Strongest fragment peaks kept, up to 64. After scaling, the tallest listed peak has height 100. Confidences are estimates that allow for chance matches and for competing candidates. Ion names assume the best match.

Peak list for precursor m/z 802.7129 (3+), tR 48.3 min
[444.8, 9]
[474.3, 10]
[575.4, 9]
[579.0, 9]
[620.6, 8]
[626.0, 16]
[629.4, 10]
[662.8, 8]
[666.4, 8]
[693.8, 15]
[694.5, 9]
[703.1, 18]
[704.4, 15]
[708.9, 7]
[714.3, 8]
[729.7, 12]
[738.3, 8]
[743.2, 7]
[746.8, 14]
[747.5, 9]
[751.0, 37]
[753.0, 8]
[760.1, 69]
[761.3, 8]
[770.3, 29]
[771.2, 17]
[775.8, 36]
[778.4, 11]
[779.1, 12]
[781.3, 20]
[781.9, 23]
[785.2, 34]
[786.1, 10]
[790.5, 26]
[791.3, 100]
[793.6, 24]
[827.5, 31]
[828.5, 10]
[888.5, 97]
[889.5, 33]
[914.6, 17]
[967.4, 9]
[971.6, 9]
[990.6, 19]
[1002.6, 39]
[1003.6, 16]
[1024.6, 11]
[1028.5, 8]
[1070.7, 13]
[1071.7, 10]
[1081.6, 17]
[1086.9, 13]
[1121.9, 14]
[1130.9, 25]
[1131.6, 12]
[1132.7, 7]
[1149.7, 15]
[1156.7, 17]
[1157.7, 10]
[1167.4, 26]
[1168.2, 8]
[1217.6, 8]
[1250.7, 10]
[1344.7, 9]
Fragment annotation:
m/z 474.3: y4
m/z 704.4: y6
m/z 791.3: y7
m/z 888.5: y8
m/z 444.8: y8++
m/z 1002.6: y9
m/z 1149.7: y10
m/z 575.4: y10++
m/z 1250.7: y11
m/z 626.0: y11++
m/z 746.8: y14++
m/z 790.5: y15++
m/z 1086.9: y21++
m/z 714.3: b7
m/z 827.5: b8
m/z 914.6: b9
m/z 971.6: b10
m/z 1028.5: b11
m/z 1156.7: b12
m/z 579.0: b12++
m/z 629.4: b13++
m/z 703.1: b14++
m/z 760.1: b15++
m/z 967.4: b19++
m/z 1024.6: b20++
m/z 1130.9: b22++
m/z 620.6: b13-H2O++
m/z 751.0: b15-H2O++
m/z 828.5: b8 iso1
m/z 889.5: y8 iso1
m/z 1003.6: y9 iso1
m/z 1157.7: b12 iso1
Peptide: SM(+15.99)GATHIISGGQTM(+15.99)NPSTEDIVK [0.99]
Chemical formula: C98H164N28O38S2; Monoisotopic mass: 2405.1203 Da; Intensity explained: 61%; Organism: Staphylococcus aureus; Observed mass: 2405.117 Da

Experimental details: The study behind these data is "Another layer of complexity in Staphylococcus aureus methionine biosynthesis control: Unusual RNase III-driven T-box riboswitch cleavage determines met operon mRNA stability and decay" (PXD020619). The sample was obtained from Staphylococcus aureus subsp. aureus str. Newman. Sample details: strain: Newman; material: cells; medium: chemically defined medium without methionine; treatment: methionine addition after methionine deprivation; dose: 10 mM methionine; time: 60 min after methionine addition; method: Orbitrap Elite, label-free. The digesting enzyme was trypsin. Ions fragmented via CID. Expect fragment mass errors of up to 0.5 m/z.